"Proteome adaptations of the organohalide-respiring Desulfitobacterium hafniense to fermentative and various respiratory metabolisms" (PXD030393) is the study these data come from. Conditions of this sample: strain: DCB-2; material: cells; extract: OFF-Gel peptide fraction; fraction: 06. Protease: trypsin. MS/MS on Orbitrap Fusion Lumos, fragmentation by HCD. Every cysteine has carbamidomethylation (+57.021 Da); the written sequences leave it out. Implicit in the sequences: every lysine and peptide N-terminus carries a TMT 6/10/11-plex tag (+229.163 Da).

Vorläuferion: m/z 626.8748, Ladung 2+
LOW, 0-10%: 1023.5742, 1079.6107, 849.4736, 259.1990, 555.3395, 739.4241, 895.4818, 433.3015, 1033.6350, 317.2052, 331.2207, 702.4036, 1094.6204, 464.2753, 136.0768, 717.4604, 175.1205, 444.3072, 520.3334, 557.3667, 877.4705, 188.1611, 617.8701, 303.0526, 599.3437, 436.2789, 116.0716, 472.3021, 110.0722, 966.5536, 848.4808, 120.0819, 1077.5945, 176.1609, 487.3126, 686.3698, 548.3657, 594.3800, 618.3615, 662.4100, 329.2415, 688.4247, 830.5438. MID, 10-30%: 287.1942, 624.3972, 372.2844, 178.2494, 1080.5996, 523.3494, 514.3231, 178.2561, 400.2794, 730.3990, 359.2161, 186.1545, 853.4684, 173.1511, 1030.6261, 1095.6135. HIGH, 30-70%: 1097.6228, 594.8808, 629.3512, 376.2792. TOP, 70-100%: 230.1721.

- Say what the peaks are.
  cleaved tag (230.1721) | b4 (629.3512) | y1 (376.2792) | b1 (287.1942) | y3 (624.3972) | a2 (372.2844) | y2 (523.3494) | b3 (514.3231) | b2 (400.2794) | b5 (730.3990) | y5 (853.4684) | a6 (849.4736) | a1 (259.1990) | y4 (739.4241) | a5 (702.4036) | b6 (877.4705) | precursor-H2O^2 (617.8701) | y6 (966.5536) | F immonium (120.0819) | precursor-NH3^2 (618.3615)

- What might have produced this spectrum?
  GINDTFK (secure)

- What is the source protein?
  PRC-barrel domain protein (Dhaf_0118, B8FZA4), residues 170 to 176.

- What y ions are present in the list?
  y1, y2, y3, y4, y5 and y6.